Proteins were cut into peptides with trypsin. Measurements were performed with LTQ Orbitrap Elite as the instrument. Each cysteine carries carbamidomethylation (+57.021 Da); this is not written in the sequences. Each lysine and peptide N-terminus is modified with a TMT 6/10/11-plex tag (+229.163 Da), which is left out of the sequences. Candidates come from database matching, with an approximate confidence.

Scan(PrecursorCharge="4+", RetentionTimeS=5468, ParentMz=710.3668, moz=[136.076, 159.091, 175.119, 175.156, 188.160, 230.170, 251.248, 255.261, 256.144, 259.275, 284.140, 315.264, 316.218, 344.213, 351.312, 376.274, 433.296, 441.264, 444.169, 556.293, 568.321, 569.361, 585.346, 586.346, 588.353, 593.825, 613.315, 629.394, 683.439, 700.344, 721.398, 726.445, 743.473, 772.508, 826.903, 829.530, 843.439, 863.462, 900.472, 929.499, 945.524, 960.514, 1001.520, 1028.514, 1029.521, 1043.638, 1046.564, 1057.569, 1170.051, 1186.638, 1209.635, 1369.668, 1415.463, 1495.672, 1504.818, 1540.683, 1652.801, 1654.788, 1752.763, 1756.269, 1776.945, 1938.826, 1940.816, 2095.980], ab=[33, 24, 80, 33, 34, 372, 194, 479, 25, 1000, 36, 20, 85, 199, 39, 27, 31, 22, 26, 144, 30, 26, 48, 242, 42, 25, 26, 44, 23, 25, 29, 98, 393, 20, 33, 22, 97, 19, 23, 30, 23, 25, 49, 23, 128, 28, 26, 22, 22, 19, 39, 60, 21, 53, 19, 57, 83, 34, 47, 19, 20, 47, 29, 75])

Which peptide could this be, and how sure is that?
NPDGSKEPWCYTSDPNKR
Reliability: secure, 99%
Could also be: n/a

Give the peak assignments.
743.47 -> y4 | 230.17 -> tag ion | 344.21 -> b1 | 556.29 -> b3 | 726.45 -> y4-NH3 | 843.44 -> int(PDGSKE) | 316.22 -> a1 | 1652.80 -> y11 | 175.12 -> y1 | 2095.98 -> b14 | 1369.67 -> y9 | 629.39 -> y3-NH3 | 1209.64 -> y8 | 136.08 -> Imm-Y | 826.90 -> y11(2+) | 444.17 -> int(PWC) | 1046.56 -> y7 | 569.36 -> int(PNK) | 613.32 -> b4 | 593.83 -> b7(2+) | 700.34 -> b5 | 159.09 -> Imm-W | 945.52 -> y6 | 441.26 -> b2 | 1186.64 -> b7

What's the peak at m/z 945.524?
That peak, m/z 945.524, is y6: the last 6 residues (SDPNKR), charge 1+.